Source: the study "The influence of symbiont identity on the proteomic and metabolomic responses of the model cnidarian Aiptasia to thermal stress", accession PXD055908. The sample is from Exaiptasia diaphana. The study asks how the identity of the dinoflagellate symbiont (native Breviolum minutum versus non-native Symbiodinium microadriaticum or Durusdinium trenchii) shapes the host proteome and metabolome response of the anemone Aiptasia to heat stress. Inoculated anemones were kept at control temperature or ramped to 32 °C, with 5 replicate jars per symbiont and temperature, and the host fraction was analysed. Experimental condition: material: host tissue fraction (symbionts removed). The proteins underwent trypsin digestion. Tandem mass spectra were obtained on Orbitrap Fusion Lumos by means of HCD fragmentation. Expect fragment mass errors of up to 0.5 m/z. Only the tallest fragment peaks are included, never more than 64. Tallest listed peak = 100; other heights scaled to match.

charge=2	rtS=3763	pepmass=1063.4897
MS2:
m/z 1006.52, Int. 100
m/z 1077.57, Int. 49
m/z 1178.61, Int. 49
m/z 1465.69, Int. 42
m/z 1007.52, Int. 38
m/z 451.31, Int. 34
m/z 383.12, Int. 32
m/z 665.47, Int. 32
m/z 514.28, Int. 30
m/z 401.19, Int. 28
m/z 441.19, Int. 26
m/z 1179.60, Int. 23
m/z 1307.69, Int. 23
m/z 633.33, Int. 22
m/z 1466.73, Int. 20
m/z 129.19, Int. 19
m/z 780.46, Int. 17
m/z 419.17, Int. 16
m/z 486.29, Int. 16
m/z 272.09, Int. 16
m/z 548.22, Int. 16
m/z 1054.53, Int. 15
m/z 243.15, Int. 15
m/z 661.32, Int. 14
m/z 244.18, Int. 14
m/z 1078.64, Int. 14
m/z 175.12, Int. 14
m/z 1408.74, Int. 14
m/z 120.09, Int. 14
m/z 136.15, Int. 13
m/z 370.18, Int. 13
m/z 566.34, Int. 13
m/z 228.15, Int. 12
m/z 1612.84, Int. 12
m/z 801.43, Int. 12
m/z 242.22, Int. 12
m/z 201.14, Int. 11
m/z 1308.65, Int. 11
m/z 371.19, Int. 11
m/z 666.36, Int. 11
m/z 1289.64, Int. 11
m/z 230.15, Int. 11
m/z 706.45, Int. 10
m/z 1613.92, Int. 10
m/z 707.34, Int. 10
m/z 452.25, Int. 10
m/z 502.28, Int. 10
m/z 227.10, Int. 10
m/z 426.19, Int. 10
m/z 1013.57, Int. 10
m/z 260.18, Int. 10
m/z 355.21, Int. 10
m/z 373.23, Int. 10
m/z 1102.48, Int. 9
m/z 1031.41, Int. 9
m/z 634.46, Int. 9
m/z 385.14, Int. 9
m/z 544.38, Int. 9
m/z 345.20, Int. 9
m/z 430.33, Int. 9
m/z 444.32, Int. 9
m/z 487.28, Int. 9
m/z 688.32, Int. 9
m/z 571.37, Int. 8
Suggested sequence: C(+39.99)KELFGTETAPEDVDLYR
Estimated probability: 75%
Neutral mass: 2124.965 Da
Identified fragments:
m/z 1006.52: y8
m/z 1077.57: y9
m/z 1178.61: y10
m/z 1465.69: y13
m/z 1007.52: y8 isotope
m/z 451.31: y3
m/z 383.12: b3-H2O
m/z 665.47: y5
m/z 514.28: b4
m/z 401.19: b3
m/z 1179.60: y10 isotope
m/z 1307.69: y11
m/z 633.33: a5
m/z 1466.73: y13 isotope
m/z 780.46: y6
m/z 486.29: a4
m/z 272.09: b2
m/z 548.22: y4-H2O
m/z 1054.53: prec-H2O++
m/z 661.32: b5
m/z 1078.64: y9 isotope
m/z 175.12: y1
m/z 1408.74: y12
m/z 120.09: immonium F
m/z 136.15: immonium Y
m/z 566.34: y4
m/z 1612.84: y14
m/z 801.43: b7-H2O
m/z 1308.65: y11 isotope
m/z 666.36: y5 isotope
m/z 1289.64: y11-H2O
m/z 1613.92: y14 isotope
m/z 452.25: y3 isotope
m/z 373.23: a3
m/z 1102.48: b10-H2O
m/z 1031.41: b9-H2O